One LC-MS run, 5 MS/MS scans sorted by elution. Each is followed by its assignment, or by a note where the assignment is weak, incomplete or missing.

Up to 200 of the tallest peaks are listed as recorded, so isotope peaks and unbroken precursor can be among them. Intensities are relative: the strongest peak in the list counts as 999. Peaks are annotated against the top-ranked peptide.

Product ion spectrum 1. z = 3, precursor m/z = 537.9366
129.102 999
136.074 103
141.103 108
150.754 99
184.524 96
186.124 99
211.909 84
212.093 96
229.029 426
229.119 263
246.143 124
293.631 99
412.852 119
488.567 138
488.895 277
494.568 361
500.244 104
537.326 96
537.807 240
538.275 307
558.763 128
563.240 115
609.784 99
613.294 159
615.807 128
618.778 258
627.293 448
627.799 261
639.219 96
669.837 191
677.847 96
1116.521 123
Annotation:
b11(2+): 627.29
y2-NH3: 229.12
b11(2+) M+1: 627.80
b11-NH3(2+): 618.78
b10(2+): 558.76
y2: 246.14
b10: 1116.52
Proposed peptides:
  KEGVKTENN(+0.98)DHINL, 45%
  KEGVKTEN(+0.98)NDHINL, 40%
The fragments leave the site open.

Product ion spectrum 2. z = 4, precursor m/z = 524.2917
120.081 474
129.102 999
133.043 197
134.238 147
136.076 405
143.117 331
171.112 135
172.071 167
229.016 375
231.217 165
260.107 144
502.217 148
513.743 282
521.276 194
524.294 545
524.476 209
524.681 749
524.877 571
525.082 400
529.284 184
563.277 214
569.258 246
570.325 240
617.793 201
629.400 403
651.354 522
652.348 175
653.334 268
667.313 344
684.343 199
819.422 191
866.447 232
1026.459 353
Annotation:
b2(2+): 129.10
parent(4+): 524.29
y5: 651.35
b6: 629.40
y8(2+): 513.74
y7: 866.45
y9(2+): 563.28
imm. C(cam): 133.04
b3-NH3(2+): 171.11
Proposed peptides:
  KKTTGLVGLAVC(+57.02)NTPHERL, 90%
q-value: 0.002

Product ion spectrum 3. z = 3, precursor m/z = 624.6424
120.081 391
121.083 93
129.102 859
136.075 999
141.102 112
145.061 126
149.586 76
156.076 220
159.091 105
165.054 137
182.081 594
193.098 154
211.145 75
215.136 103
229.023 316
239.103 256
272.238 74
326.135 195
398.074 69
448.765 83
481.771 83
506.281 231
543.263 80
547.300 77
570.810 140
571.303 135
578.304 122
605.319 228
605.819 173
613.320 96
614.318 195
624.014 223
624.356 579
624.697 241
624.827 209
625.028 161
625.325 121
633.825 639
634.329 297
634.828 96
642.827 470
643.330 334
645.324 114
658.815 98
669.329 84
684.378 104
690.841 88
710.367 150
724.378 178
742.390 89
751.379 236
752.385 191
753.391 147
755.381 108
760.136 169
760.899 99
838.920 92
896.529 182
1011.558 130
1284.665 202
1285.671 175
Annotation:
imm. Y: 136.08
b12-H2O(2+): 633.83
y1: 182.08
b12(2+): 642.83
b3-H2O(2+): 120.08
b12(2+) M+1: 643.33
b12-H2O(2+) M+1: 634.33
y2: 239.10
b9(2+): 506.28
b11-H2O(2+): 605.32
b12: 1284.67
y3: 326.14
b11(2+): 614.32
b8: 896.53
b12 M+1: 1285.67
b11-H2O(2+) M+1: 605.82
b10(2+): 570.81
b9: 1011.56
internal-SG: 145.06
b6: 684.38
b12-H2O(2+) M+2: 634.83
b8(2+): 448.77
Proposed peptides:
  KAGRVD(+57.02)LVDESGYVSGY, 35%
  GKAGRVDLVDESGYVSGY, 30%
More than one sequence is compatible with the scan.

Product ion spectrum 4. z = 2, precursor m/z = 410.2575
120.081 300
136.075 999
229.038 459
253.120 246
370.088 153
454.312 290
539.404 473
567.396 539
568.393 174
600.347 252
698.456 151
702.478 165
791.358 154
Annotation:
imm. Y: 136.08
b5: 567.40
a5: 539.40
b4: 454.31
y2: 253.12
Proposed peptides:
  RLAILYA, 45%

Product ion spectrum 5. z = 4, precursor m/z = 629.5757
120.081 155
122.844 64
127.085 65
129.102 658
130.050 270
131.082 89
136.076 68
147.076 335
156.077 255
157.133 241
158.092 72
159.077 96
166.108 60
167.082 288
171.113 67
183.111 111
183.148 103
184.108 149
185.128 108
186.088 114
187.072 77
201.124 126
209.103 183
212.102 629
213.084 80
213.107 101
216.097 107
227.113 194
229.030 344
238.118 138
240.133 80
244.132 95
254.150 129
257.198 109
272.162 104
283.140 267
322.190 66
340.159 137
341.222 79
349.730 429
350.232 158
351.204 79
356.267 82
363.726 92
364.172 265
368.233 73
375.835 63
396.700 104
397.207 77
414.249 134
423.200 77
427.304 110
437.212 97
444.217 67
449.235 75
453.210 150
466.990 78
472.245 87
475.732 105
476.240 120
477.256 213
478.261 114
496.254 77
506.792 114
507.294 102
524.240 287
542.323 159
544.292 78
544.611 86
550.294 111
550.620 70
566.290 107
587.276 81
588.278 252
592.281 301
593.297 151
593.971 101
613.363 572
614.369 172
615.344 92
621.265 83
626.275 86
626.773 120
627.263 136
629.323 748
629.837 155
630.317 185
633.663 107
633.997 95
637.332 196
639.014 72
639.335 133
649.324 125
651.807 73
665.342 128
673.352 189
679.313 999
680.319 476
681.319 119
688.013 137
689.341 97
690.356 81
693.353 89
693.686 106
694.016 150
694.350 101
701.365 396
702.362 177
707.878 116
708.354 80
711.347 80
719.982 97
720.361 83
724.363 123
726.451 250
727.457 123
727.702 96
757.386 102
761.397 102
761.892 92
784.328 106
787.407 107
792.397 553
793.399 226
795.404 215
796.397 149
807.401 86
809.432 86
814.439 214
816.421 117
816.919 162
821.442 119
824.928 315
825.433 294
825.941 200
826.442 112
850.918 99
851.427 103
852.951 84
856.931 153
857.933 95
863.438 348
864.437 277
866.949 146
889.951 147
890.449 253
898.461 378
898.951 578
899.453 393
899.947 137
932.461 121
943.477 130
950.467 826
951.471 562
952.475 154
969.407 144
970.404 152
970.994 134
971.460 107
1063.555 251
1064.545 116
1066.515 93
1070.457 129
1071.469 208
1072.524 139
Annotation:
parent(4+): 629.32
y16-NH3(2+): 898.95
b14(2+): 792.40
b6: 701.37
y16-NH3(2+) M+1: 899.45
y16-H2O(2+): 898.46
y1: 147.08
y1-NH3: 130.05
b5: 588.28
b7: 814.44
b6 M+1: 702.36
b15(2+): 856.93
b10(2+): 593.30
b9: 1072.52
y16-NH3(2+) M+2: 899.95
b17(2+): 970.99
b8: 943.48
y12(2+): 665.34
y9-NH3: 971.46
y15(2+) M+1: 851.43
y15(2+): 850.92
y6: 689.34
b8(2+): 472.25
b18(3+): 690.36
b2-H2O: 240.13
b3: 444.22
Proposed peptides:
  KEWSGLLEELARNGQ(+0.98)IDKEAVQ isolated at M+1, 45%
  KEWSGLLEELARN(+0.98)GQIDKEAVQ isolated at M+1, 45%

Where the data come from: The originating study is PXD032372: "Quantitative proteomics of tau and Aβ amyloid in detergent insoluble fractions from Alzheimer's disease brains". The sample analysed here came from Homo sapiens. Sample details: material: frontal cortex; clinical group: Alzheimer's disease. For digestion, Lys-N was used. How were the spectra acquired? On Orbitrap Eclipse, using HCD.